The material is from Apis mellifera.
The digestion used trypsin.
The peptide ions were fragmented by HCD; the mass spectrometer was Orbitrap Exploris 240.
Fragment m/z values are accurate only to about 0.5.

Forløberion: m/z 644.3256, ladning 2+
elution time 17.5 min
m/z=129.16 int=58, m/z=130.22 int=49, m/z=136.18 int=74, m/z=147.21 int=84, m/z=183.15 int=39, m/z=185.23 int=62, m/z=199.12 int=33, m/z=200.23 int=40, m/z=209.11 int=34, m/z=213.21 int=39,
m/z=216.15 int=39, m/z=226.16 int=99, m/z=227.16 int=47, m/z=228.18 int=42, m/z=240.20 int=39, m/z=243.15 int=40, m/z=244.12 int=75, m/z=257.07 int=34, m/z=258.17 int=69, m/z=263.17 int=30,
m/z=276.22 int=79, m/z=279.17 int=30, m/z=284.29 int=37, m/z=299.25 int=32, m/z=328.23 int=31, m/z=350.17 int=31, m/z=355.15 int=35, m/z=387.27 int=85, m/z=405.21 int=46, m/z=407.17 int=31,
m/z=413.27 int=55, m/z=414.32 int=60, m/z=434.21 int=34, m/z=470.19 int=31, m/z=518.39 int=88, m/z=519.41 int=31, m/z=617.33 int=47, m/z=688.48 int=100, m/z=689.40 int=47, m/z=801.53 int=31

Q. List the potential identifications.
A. ENENIAVIEEK (confidence 99%)

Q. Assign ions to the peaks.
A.
y1 147.21
y2 276.22
y3 405.21
y4 518.39
y5 617.33
y6 688.48
y7 801.53
b2 244.12
y1-H2O 129.16
b2-H2O 226.16
b3-H2O 355.15
b4-NH3 470.19
a2 216.15
y4 13C 519.41
y6 13C 689.40

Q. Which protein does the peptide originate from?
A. NADH dehydrogenase [ubiquinone] 1 alpha subcomplex subunit 5 (LOC413014, A0A7M7R6E2), residues 61 to 71.

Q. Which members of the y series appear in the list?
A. y1, y2, y3, y4, y5, y6 and y7.

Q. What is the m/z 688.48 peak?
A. m/z 688.48: y6, the last 6 residues (AVIEEK), charge 1+.